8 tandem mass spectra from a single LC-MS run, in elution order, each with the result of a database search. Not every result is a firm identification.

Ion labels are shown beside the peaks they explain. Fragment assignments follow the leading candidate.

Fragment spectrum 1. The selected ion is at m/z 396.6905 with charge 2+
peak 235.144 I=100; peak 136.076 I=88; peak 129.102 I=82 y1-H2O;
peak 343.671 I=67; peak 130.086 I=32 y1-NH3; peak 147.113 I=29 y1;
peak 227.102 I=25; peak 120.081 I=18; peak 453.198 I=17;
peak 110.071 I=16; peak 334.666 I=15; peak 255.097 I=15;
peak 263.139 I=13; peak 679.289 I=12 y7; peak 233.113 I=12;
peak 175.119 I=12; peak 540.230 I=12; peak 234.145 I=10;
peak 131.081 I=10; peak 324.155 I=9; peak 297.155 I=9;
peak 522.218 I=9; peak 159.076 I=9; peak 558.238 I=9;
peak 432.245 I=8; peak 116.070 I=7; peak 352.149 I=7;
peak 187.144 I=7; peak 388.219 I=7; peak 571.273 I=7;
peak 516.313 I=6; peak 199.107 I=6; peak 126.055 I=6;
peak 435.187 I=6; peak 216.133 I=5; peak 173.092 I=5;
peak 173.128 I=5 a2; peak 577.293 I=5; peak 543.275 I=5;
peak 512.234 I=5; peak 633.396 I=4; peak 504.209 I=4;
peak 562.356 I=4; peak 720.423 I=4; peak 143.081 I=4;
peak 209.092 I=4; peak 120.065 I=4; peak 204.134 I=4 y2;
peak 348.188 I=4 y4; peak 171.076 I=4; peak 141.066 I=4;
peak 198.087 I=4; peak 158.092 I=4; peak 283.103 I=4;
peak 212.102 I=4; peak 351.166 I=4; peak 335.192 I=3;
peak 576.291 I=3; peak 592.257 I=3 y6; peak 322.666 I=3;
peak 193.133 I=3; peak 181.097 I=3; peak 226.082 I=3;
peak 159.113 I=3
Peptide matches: {"LSEDGSGK": "80%", "something else": "20%"}
Neutral mass: 791.366 Da

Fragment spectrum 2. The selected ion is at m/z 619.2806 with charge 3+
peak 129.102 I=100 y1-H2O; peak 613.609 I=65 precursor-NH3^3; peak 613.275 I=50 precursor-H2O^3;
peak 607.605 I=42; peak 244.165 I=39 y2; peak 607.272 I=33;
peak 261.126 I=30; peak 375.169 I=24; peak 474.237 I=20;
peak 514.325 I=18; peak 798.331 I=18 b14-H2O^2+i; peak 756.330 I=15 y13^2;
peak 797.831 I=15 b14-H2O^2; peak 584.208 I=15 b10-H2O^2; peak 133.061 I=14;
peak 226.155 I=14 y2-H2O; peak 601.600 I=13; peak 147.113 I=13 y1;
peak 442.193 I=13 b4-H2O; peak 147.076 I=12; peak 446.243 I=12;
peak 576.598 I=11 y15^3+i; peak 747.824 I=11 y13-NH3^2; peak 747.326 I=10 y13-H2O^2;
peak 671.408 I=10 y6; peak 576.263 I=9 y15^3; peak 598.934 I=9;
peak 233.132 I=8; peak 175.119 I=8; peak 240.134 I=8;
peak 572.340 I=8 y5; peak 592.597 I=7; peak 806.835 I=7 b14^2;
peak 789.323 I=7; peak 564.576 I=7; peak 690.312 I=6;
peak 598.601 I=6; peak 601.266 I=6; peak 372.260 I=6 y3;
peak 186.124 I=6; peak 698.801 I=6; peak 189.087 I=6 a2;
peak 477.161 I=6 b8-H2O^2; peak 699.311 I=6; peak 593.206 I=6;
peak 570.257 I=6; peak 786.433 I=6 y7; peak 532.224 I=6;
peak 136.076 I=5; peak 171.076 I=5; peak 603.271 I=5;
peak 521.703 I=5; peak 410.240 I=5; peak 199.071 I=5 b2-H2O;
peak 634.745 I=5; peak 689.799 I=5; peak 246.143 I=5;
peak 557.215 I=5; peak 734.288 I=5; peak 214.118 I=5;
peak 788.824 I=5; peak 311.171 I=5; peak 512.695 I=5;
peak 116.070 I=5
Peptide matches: {"ESKDEETNVDVAEKPK and a calcium ion in place of two protons (+37.947 Da), position not fixed by the fragments": "40%", "something else": "60%"}
Neutral mass: 1854.820 Da

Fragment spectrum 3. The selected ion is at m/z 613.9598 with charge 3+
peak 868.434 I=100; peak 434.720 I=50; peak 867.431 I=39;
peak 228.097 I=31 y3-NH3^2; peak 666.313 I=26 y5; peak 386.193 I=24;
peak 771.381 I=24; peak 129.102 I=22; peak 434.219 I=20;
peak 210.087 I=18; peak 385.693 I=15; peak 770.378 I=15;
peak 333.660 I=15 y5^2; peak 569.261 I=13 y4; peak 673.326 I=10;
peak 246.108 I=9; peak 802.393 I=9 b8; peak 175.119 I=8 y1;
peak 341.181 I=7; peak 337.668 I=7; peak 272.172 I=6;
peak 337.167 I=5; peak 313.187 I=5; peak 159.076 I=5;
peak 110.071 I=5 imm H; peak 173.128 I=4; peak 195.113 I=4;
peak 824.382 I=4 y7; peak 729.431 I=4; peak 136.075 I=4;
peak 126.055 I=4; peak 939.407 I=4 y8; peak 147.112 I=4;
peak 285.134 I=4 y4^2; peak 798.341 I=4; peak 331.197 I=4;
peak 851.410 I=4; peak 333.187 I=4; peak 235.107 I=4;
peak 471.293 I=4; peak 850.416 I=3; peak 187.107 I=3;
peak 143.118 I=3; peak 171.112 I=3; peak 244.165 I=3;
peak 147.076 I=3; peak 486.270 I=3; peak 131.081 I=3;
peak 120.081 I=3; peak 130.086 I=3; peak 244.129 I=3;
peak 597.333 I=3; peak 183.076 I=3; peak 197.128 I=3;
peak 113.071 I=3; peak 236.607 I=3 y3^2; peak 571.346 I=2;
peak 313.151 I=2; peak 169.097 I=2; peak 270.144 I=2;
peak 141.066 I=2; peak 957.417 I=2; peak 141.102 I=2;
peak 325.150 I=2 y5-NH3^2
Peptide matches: {"KITEGASDVDGTPPHC(cam)R": "90%"}
Share of listed intensity explained: 20%
Neutral mass: 1838.858 Da
Residues whose order the peaks leave open: K1-D8, G11-T12, H15-C16

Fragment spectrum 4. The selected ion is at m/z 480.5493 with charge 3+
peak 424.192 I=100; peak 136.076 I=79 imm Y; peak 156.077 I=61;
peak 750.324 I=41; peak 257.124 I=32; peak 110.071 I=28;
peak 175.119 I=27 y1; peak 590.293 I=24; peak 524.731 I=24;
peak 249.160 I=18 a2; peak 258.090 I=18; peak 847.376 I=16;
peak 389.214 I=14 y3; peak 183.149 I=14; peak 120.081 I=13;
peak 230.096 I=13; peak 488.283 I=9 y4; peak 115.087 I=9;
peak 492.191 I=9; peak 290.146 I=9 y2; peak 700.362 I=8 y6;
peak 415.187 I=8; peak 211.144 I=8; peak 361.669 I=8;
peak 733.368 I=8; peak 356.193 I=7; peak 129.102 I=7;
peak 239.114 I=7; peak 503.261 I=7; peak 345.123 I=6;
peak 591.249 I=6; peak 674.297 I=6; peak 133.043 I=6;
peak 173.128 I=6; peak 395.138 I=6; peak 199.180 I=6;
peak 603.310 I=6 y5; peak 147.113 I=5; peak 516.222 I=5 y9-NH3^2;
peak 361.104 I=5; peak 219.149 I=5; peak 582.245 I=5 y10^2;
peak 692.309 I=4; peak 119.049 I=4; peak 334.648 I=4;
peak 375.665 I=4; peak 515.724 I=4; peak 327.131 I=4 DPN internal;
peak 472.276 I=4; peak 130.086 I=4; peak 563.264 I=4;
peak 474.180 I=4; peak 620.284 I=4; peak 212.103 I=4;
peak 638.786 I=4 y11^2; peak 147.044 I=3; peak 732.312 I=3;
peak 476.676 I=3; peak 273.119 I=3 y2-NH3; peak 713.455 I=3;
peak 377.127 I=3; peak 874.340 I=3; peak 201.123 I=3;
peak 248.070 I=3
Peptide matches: {"YLDPNDPDVVDR and a sodium ion in place of a proton (+21.982 Da), position not fixed by the fragments": "40%", "something else": "60%"}
Neutral mass: 1438.626 Da

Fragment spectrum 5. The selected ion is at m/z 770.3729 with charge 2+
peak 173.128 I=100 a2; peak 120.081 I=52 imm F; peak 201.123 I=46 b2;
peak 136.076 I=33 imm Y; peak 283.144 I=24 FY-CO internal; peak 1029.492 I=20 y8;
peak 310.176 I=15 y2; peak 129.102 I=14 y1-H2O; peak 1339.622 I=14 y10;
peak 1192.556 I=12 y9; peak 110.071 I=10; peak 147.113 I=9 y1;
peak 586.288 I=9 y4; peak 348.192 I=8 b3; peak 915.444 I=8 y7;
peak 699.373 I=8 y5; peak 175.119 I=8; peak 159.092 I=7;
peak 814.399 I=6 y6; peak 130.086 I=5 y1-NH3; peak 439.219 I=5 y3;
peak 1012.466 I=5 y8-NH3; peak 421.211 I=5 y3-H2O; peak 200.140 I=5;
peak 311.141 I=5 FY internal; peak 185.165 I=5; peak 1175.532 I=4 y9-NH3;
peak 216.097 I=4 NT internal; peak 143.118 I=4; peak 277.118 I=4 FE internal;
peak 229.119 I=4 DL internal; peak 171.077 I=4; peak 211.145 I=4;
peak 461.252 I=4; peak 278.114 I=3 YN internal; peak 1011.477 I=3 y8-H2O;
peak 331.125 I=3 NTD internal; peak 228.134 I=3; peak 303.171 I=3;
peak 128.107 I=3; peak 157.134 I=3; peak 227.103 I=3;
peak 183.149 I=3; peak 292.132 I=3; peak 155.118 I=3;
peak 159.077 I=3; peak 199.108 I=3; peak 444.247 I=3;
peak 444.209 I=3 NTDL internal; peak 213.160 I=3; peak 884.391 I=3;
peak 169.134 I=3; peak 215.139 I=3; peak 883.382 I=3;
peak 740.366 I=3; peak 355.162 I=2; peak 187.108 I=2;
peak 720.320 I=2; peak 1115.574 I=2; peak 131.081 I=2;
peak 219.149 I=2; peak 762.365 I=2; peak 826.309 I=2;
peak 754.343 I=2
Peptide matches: {"TVFYNTDLFEYK": "99%"}
Share of listed intensity explained: 79%
Neutral mass: 1538.731 Da
Residues whose order the peaks leave open: T1-V2

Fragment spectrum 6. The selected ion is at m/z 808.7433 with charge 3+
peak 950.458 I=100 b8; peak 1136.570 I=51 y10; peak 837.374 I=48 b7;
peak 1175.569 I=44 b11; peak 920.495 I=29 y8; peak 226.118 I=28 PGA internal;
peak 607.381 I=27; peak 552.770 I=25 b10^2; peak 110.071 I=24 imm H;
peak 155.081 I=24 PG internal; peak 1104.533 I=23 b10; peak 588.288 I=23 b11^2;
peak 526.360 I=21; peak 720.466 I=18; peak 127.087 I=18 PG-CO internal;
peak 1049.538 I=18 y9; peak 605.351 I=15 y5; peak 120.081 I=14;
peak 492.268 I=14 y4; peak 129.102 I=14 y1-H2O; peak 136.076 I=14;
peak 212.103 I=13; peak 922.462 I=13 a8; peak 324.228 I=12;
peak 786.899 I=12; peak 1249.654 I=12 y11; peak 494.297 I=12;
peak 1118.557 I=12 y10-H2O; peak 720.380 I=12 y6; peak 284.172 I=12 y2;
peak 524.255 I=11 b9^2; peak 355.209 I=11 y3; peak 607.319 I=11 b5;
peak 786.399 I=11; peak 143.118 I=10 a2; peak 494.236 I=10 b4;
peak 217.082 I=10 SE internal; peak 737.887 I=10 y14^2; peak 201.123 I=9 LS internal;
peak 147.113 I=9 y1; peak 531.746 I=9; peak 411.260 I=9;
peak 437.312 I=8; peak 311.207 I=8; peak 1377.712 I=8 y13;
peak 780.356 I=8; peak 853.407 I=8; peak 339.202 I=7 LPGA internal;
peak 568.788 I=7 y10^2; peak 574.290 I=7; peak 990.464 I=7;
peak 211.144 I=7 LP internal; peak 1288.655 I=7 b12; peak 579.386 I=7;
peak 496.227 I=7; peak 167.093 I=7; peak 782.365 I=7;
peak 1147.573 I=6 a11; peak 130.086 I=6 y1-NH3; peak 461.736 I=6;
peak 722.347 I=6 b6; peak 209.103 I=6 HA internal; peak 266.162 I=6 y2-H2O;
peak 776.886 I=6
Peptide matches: {"AVEH(cam)LDDLPGALSELSDLHAHK": "45%", "(cam)-AVEHLDDLPGALSELSDLHAHK": "25%", "something else": "30%"}
The site of the modification is ambiguous.
Neutral mass: 2423.208 Da

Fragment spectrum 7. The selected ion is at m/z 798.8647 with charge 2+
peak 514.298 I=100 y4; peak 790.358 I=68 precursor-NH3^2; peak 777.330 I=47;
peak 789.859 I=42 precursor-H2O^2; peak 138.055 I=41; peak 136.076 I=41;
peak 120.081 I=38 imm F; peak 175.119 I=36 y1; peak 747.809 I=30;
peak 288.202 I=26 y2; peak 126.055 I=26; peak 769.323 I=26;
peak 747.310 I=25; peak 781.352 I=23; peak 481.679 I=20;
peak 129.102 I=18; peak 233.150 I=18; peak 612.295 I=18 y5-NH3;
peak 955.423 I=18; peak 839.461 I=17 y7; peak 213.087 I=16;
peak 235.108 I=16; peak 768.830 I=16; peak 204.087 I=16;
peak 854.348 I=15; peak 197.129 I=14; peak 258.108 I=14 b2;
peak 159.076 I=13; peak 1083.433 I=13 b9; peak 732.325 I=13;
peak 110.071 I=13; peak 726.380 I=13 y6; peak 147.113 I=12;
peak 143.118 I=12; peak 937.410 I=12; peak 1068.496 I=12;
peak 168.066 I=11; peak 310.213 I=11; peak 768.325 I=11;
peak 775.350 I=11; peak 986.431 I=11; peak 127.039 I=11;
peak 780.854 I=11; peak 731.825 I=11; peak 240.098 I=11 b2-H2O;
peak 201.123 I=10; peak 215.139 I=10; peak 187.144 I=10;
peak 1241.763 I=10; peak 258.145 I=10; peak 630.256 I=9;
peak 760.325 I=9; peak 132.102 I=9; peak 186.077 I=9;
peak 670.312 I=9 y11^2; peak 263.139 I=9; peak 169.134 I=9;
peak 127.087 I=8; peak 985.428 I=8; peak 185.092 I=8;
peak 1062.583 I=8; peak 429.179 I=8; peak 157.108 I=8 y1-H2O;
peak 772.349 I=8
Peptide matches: {"EQLSFDLPDPELR with a calcium ion in place of two protons (+37.947 Da); the site is not settled": "90%"}
Neutral mass: 1595.715 Da

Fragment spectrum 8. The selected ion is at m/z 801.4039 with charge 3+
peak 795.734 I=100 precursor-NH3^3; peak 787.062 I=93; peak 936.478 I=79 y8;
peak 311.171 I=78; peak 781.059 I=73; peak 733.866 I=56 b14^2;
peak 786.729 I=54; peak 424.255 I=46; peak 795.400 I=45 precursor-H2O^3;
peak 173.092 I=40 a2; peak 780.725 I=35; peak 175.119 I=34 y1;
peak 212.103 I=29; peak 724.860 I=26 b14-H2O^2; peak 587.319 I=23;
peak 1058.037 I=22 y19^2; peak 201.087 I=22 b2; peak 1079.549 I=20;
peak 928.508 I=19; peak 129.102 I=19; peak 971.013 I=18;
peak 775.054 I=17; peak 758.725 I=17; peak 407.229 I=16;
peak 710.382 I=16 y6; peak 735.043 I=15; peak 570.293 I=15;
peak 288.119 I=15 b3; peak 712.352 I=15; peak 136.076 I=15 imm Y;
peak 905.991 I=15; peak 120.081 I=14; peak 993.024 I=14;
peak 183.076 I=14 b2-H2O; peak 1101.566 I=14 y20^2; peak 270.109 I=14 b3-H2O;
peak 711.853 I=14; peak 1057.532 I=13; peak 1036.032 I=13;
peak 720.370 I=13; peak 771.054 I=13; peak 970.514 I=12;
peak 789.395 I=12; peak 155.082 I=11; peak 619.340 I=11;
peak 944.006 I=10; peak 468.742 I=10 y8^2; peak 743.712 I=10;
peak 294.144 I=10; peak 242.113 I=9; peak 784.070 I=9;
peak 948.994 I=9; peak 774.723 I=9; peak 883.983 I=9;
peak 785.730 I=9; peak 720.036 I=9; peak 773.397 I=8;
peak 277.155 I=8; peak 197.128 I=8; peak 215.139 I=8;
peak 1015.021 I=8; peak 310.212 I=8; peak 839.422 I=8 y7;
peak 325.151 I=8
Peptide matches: {"EASMEGIVTIVGLKPETTYAVR with a calcium ion in place of two protons (+37.947 Da) (unlocalised)": "40%", "something else": "60%"}
Neutral mass: 2401.190 Da

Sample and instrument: The biological source of the sample is Bos taurus. Rod outer segments in LiP buffer, calmodulin titration, 5 min proteinase K or water, boiled, deoxycholate, TCEP/iodoacetamide, trypsin/Lys-C, C18 cleanup; Easy-nLC 1200 C18 120 min gradient, Orbitrap Exploris 480, 41-window DIA; pooled DDA for library. Conditions of this sample: material: rod outer segment membranes. Protein digestion was performed with trypsin. Spectra were recorded on Orbitrap Exploris 480 using HCD fragmentation.